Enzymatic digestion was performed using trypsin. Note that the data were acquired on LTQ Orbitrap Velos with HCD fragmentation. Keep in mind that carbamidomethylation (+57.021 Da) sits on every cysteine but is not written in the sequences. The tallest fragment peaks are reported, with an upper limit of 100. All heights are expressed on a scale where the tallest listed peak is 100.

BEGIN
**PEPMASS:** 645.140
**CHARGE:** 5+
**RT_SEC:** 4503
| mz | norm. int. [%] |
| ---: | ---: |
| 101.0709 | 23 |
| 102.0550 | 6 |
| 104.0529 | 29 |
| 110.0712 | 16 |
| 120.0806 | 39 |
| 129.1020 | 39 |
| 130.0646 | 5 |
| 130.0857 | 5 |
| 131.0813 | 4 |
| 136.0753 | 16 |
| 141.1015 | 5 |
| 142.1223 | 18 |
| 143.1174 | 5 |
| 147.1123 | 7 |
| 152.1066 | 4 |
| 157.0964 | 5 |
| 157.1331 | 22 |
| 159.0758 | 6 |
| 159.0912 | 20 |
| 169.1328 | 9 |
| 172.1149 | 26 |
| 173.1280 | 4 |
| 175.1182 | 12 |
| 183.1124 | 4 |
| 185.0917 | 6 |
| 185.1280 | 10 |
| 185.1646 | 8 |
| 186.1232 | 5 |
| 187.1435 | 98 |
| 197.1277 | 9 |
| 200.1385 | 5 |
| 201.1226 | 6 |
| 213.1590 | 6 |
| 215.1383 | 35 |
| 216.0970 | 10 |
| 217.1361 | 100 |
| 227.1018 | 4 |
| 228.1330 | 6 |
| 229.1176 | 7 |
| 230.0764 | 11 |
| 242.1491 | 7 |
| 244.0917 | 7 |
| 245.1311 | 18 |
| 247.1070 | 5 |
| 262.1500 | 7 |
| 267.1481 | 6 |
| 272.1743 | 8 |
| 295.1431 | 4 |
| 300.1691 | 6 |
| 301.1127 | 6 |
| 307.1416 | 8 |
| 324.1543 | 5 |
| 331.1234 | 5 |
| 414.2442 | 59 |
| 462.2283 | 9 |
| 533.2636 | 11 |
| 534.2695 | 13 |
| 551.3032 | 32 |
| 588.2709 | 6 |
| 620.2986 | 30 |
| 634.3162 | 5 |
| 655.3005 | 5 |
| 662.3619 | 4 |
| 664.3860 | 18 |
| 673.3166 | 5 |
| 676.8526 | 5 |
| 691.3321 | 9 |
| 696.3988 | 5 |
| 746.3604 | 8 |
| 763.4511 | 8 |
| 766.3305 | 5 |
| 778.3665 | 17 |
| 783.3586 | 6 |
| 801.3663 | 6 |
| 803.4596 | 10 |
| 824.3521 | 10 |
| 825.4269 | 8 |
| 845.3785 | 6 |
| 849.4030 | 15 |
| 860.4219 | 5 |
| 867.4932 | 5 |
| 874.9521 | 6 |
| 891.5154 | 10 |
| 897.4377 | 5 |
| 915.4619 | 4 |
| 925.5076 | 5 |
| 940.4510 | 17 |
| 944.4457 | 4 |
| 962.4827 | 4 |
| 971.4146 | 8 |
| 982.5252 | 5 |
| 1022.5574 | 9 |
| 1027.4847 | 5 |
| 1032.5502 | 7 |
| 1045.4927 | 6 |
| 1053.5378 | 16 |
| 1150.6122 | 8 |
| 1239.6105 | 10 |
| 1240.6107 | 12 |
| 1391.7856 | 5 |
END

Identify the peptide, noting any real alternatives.
MIQDGKGDVTITNDGATILKQMQVLHPAAR [99%]

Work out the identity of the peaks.
101.07 imm(Q), 104.05 imm(M), 110.07 imm(H), 175.12 y1, 217.14 a2, 244.09 DGA internal, 245.13 b2, 300.17 y3-NH3, 301.11 QDG internal, 331.12 TND internal, 414.24 y4, 551.30 y5, 664.39 y6, 696.40 y12²⁺, 763.45 y7, 803.46 y14²⁺, 845.38 b8, 867.49 y16²⁺, 891.52 y8, 944.45 b9, 1022.56 y9, 1027.48 b10-H2O, 1032.55 y19²⁺, 1045.49 b10, 1150.61 y10, 1391.79 y12

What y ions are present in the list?
y1, y4, y5, y6, y7, y8, y9, y10, y12, y14, y16 and y19.

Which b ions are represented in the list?
b2, b8, b9 and b10.

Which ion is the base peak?
The peak at m/z 217.1361 comes from a2, that is, the first 2 residues (MI), charge 1+, minus CO.